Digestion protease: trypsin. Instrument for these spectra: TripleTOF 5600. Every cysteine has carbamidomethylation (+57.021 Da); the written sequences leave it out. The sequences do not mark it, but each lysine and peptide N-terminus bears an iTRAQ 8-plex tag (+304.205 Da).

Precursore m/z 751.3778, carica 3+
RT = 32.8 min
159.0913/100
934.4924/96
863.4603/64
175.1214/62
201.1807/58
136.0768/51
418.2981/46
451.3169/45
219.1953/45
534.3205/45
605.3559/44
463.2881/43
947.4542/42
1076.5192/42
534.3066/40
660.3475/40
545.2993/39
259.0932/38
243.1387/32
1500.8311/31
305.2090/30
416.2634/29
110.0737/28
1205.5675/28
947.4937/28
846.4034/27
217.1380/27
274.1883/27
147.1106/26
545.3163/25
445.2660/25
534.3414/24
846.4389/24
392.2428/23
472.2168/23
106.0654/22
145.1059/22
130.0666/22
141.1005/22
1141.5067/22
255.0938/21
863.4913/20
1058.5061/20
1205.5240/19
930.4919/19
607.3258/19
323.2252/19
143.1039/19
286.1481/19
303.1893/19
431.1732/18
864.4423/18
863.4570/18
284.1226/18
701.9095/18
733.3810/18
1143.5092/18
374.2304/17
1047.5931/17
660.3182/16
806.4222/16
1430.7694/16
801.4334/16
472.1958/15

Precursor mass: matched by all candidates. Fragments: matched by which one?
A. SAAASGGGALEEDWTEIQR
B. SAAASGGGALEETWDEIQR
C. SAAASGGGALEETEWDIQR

B
The b and y ion matches total 14 for A, 16 for B and 14 for C.

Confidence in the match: high, 99%
Ion assignments: 159.0913 is Imm-W; 934.4924 is b9; 175.1214 is y1; 534.3205 is b3; 605.3559 is b4; 463.2881 is b2; 947.4542 is y7; 1076.5192 is y8; 545.2993 is y4; 416.2634 is y3; 846.4034 is y6; 445.2660 is b2-H2O; 392.2428 is b1; 1058.5061 is y8-H2O; 1205.5240 is y9; 286.1481 is y2-NH3; 863.4570 is b8; 1047.5931 is b10; 660.3182 is y5; 806.4222 is b7